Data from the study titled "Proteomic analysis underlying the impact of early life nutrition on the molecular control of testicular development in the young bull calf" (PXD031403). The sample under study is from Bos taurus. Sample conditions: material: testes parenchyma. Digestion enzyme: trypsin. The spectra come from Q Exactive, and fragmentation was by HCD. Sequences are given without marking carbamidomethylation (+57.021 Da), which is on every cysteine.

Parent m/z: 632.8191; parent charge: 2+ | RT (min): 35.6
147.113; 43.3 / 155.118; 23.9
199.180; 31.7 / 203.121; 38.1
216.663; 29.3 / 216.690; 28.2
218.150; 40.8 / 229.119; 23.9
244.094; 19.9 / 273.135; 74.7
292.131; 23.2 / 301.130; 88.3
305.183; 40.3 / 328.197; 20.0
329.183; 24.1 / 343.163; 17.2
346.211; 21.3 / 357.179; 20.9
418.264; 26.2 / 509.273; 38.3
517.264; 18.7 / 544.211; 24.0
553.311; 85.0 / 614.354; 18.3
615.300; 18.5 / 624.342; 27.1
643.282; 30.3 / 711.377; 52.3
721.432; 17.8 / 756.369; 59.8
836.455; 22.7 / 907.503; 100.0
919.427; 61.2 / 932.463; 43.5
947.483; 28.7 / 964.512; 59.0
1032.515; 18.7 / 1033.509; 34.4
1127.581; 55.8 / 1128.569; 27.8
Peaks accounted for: y1 +K 147.113, y2 +A 218.150, y3 +Q 346.211, y4 +Y 509.273, y6 +VL 721.432, y7 +D 836.455, y8 +Q 964.512, y9 +Y 1127.581, b2 +HY 301.130, b4 +QD 544.211, b5 +V 643.282, b6 +L 756.369, b7 +Y 919.427, y3-H2O 328.197, y3-NH3 329.183, y8-NH3 947.483, a2 273.135, int QD 244.094, int YQ 292.131, int QDV 343.163
Best candidate: HYQDVLYQAK
Confidence in the match: 99%
Explained intensity: 52% | Bond coverage: 9 of 9 | Source protein: IQ motif containing GTPase activating protein 2 (IQGAP2, A0AAA9TLU6) | Residues: 497-506 | Measured neutral mass: 1263.624 Da | Residues whose order the peaks leave open: none
Likely also present: LDQPVSAPPSPR, 2+, precursor 632.34. Ions: b2 229.119, b3 357.179, y5 553.311, y7 711.377, y9 907.503